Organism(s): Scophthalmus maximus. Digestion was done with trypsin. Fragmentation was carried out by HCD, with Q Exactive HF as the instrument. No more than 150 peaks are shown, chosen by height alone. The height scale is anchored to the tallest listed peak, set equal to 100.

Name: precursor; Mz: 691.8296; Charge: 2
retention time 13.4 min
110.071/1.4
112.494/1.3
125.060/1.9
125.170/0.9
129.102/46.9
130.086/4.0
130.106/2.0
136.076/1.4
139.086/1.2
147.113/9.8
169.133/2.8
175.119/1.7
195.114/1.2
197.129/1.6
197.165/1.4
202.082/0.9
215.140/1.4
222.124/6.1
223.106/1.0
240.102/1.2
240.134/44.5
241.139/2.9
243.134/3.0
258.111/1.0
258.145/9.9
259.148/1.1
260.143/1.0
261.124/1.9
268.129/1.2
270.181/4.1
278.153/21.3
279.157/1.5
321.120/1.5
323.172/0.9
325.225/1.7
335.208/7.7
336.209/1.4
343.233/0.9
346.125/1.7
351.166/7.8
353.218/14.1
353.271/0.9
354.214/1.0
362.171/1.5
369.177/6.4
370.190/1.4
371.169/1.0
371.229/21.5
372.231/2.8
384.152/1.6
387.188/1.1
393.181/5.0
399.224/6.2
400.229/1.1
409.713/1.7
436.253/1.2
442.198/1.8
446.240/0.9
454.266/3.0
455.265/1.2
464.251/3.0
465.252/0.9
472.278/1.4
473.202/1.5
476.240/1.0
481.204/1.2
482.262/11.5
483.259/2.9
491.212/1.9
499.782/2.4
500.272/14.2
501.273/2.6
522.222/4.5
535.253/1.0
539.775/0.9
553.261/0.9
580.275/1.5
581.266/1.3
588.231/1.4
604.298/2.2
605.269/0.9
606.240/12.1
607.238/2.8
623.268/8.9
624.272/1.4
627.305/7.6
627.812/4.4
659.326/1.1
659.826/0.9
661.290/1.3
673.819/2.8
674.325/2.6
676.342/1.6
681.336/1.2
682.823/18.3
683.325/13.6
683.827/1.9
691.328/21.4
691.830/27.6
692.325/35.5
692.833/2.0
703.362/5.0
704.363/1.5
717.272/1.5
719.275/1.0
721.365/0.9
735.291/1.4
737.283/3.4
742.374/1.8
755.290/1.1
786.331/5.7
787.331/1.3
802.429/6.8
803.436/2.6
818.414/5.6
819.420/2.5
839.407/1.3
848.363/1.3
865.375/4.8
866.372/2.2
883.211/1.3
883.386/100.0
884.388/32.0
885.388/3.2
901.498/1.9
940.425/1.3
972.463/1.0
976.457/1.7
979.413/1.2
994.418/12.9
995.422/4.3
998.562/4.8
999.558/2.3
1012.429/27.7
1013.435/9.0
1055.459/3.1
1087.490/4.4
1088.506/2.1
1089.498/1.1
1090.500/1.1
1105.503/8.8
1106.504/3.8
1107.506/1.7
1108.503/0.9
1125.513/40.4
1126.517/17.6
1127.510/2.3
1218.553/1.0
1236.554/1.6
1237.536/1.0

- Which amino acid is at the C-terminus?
  The residue is lysine (K).

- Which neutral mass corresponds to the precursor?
  It is 1381.645 Da, since (m/z − 1.00728) × 2 gives that value.

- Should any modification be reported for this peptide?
  Negative.

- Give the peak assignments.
  129.102 y1-H2O, 130.086 y1-NH3, 130.106 y1-H2O 13C, 136.076 Imm-Y, 147.113 y1, 215.140 internal LE-CO, 240.134 b2-H2O, 241.139 b2-H2O 13C, 243.134 internal LE, 258.145 b2, 259.148 b2 13C, 260.143 y2-H2O, 261.124 y2-NH3, 278.153 y2, 279.157 y2 13C, 343.233 a3, 346.125 internal TED, 353.218 b3-H2O, 362.171 internal PYT, 371.229 b3, 372.231 b3 13C, 393.181 y3, 442.198 y7^2, 472.278 a4, 482.262 b4-H2O, 491.212 internal EPYT, 500.272 b4, 501.273 b4 13C, 522.222 y4, 553.261 b9^2, 606.240 y5-NH3, 607.238 y5-NH3 13C, 623.268 y5, 624.272 y5 13C, 627.305 y10^2, 627.812 y10^2 13C, 682.823 precursor-H2O^2, 683.325 precursor-H2O^2 13C, 683.827 precursor-H2O^2 13C2, 691.830 precursor^2, 692.325 precursor^2 13C, 692.833 precursor^2 13C2, 737.283 internal PYTEDM, 742.374 b6-H2O, 786.331 y6, 787.331 y6 13C, 865.375 y7-H2O, 866.372 y7-H2O 13C, 883.386 y7, 884.388 y7 13C, 885.388 y7 13C2, 972.463 b8-H2O, 994.418 y8-H2O, 995.422 y8-H2O 13C, 1012.429 y8, 1013.435 y8 13C, 1087.490 b9-H2O, 1105.503 b9, 1106.504 b9 13C, 1107.506 b9 13C2, 1108.503 b9 13C3, 1125.513 y9, 1126.517 y9 13C, 1236.554 b10

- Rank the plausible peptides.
  EKLEPYTEDMK
Confidence: 99%

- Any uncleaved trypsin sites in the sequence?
  1, located after K2.

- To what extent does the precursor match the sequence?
  The calculated m/z equals 691.8290; accordingly, the error equals +0.8 ppm.